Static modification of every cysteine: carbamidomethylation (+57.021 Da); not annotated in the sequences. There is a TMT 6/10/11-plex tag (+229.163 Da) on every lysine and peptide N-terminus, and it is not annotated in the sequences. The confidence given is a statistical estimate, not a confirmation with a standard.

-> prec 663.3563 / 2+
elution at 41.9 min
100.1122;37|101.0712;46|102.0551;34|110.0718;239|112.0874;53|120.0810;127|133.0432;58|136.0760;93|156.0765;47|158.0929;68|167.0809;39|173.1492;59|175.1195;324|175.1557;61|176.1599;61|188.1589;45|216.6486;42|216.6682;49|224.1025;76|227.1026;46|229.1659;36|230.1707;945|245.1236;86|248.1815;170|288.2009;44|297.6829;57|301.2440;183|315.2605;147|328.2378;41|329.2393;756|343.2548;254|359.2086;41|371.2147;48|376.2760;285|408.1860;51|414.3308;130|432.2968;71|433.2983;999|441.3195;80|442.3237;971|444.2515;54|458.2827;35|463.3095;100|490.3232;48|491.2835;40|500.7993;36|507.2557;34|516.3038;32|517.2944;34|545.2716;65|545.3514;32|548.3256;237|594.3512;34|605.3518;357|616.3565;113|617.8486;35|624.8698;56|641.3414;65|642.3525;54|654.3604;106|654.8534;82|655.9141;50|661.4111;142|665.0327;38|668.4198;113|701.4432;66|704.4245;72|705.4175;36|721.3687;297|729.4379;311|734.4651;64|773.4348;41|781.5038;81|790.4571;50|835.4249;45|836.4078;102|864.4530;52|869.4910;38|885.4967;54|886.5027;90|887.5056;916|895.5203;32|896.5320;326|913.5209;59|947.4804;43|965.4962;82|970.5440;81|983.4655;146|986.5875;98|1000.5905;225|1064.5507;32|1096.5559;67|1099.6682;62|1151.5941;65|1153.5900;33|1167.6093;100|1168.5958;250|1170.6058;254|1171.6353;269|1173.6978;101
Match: LFDVCTVSR
Confidence in the match: fairly high, 90%
Other candidates: -
Mods: only the fixed ones
Molecular formula: C55[13C]4H97N14[15N]O17S
Precursor error: -2.4 ppm
Species: Rattus norvegicus
Precursor neutral mass: 1324.698 Da
Residues whose order the peaks leave open: V7-S8
Ions assigned:
112.0874  Imm-R-NH3
120.0810  Imm-F
133.0432  Imm-C(cam)
158.0929  y1-NH3
175.1195  y1
230.1707  cleaved tag
245.1236  y2-NH3
315.2605  a1
343.2548  b1
444.2515  y4-H2O
490.3232  b2
605.3518  b3
654.3604  p-H2O^2
654.8534  p-NH3^2
704.4245  b4
721.3687  y6
864.4530  b5
947.4804  b6-H2O
965.4962  b6
983.4655  y8
1151.5941  b8

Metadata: Organism of origin: Rattus norvegicus. Sample conditions: material: adenohypophysis; multiplexed conditions: negative control and GnRH (gonadorelin) treated. The protease here was trypsin. Instrument: Q Exactive HF; fragmentation: HCD.